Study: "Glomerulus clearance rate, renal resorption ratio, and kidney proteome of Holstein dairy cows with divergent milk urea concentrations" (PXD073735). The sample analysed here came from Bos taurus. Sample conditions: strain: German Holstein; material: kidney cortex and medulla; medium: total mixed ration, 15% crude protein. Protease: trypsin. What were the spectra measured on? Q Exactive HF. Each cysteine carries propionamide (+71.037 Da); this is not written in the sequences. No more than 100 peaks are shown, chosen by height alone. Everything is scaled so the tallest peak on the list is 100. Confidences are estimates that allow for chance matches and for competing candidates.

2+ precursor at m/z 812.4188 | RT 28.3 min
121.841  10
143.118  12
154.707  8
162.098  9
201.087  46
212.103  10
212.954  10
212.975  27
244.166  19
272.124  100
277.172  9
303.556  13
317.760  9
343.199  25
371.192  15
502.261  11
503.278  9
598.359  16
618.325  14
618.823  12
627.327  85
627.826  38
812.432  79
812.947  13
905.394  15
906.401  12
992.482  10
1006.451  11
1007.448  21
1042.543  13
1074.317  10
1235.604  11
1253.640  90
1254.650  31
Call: AEAVPNSQQTPVGTPK
Match confidence: high, 90%
Modified residues: none
Precursor mass error: -2.1 ppm
Matched intensity: 62%
Cleavages seen: 6 of 15
Stretches of unproven order: A1-E2, P5-N6, S7-T10, P11-T14, P15-K16
Interpreted peaks: 201.087 [b2]; 212.103 [internal PN]; 244.166 [y2]; 272.124 [b3]; 343.199 [a4]; 371.192 [b4]; 598.359 [y6]; 618.325 [y12-H2O²⁺]; 618.823 [y12-H2O²⁺+i]; 627.327 [y12²⁺]; 627.826 [y12²⁺+i]; 1042.543 [y10]; 1253.640 [y12]; 1254.650 [y12+i]